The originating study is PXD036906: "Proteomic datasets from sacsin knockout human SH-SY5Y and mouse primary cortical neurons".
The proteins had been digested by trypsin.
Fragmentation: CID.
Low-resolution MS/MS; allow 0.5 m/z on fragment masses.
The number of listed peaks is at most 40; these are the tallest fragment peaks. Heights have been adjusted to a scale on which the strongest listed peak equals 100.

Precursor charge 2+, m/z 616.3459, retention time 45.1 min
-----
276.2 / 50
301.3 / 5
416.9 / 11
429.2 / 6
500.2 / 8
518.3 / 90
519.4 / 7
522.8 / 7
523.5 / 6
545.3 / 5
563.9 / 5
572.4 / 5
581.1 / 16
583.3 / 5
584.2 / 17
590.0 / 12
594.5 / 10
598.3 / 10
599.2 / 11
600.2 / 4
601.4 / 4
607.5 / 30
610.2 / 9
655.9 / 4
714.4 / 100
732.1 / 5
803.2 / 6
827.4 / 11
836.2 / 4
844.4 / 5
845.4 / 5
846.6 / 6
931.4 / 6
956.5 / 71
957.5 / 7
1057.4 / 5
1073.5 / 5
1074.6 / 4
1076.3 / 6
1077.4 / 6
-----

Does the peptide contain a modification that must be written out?
Yes, the following: a TMT 6/10/11-plex tag on the N-terminus.

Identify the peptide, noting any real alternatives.
[+229.1629]-AQAVDIETR
Certainty: firm
Lower-ranked matches: -

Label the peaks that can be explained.
y2: 276.2
b1: 301.3
b2: 429.2
b3: 500.2
y4: 518.3
y4 13C: 519.4
b4-H2O: 581.1
b4: 599.2
b4 13C: 600.2
p-H2O++: 607.5
b5: 714.4
y7: 803.2
b6: 827.4
y8: 931.4
b7: 956.5
b7 13C: 957.5
b8: 1057.4

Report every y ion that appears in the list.
y2, y4, y7 and y8.

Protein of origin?
Cadherin-12 (Cdh12, Q5RJH3), residues 129 to 137.